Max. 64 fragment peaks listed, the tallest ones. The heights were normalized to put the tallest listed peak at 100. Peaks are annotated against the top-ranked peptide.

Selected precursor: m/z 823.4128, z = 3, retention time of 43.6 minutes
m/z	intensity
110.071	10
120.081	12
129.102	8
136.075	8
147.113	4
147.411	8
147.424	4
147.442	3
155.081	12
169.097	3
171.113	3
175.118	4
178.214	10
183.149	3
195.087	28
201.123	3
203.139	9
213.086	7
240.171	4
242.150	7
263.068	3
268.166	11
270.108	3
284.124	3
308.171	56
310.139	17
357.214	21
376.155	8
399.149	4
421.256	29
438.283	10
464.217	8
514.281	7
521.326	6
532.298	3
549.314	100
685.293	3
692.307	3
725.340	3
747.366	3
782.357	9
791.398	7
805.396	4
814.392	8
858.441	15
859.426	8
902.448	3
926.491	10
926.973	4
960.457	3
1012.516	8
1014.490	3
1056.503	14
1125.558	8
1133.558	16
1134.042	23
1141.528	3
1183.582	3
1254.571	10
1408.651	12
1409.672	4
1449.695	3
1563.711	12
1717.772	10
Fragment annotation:
203.139  y2 +LA
357.214  y4 +PG
960.457  y19++
195.087  b2 +GH
308.171  b3 +L
421.256  b4 +L
549.314  b5 +Q
858.441  b8 +PPD
1012.516  b10 +PG
1056.503  b20++
1133.558  b22++ +PG
242.150  y3-H2O
521.326  a5
155.081  PG internal
171.113  GL internal
213.086  PD internal
268.166  PGL internal
270.108  DPG internal
310.139  PPD internal
464.217  PPDPG internal
110.071  Imm-H
120.081  Imm-F
1134.042  b22++ isotope
Possible sequences:
- GHLLQPPDPGLTSNFGHLDDPGLA [highly likely, 90%]
Mods: none; Elemental formula: C110H166N30O35; Theoretical neutral mass: 2467.2132 Da; Precursor error: +1.4 ppm; Matched intensity: 64%; Backbone bonds with an ion: 8 of 23; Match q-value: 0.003; Order taken from the database: G1-H2, P6-D8, P9-G10, L11-D20, P21-G22, L23-A24

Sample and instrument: The sample: run type: standard; material: synthetic tryptic peptide pool. Setup: Orbitrap Fusion ETD, HCD. These are synthetic peptides, not a digest.